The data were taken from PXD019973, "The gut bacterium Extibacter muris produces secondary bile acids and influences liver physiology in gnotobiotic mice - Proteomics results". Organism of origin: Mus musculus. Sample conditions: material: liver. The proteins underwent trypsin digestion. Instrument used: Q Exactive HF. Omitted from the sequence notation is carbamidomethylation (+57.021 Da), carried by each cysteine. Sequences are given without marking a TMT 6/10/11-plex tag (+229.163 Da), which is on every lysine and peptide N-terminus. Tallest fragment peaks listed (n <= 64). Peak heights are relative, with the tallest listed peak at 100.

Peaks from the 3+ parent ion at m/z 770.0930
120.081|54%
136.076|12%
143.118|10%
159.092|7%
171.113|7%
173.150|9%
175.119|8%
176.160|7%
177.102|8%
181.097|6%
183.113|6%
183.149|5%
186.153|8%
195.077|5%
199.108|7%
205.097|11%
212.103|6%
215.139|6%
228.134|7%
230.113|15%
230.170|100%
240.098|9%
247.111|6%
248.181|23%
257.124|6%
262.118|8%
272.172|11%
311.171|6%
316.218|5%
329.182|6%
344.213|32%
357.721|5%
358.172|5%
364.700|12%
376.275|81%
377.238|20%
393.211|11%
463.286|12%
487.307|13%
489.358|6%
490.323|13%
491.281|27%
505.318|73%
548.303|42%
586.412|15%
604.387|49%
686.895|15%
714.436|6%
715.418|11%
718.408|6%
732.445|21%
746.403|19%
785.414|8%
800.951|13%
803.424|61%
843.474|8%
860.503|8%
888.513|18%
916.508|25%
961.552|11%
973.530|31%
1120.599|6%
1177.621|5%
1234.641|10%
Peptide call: NFGPTGIGFGGLTQQVEK
ID confidence: firm, 99%
Could also be: none
Modified residues: only the fixed ones | Elemental formula: C99[13C]8H168N24[15N]2O30 | Bonds covered: 16 of 17 | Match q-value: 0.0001 | Precursor neutral mass: 2307.257 Da | Residues the ladder does not order: P4-T5
What each peak is: 120.08: F immonium, 143.12: internal GI-CO, 171.11: internal GI, 177.10: internal FG-CO, 181.10: internal PT-H2O, 199.11: internal PT, 205.10: internal FG, 212.10: internal TQ-H2O, 215.14: internal LT, 228.13: internal QV, 230.11: internal TQ, 230.17: tag ion, 257.12: internal QQ, 262.12: internal GFG, 316.22: a1, 329.18: internal TGIG, 344.21: b1, 357.72: y4-H2O^2, 358.17: internal TQQ, 376.28: y1, 463.29: a2, 487.31: y2-H2O, 491.28: b2, 505.32: y2, 548.30: b3, 604.39: y3, 714.44: y4-H2O, 715.42: y4-NH3, 718.41: a5, 732.45: y4, 746.40: b5, 785.41: b6-H2O, 803.42: b6, 843.47: y5-NH3, 860.50: y5, 888.51: a7, 916.51: b7, 961.55: y6, 973.53: b8, 1120.60: b9, 1177.62: b10, 1234.64: b11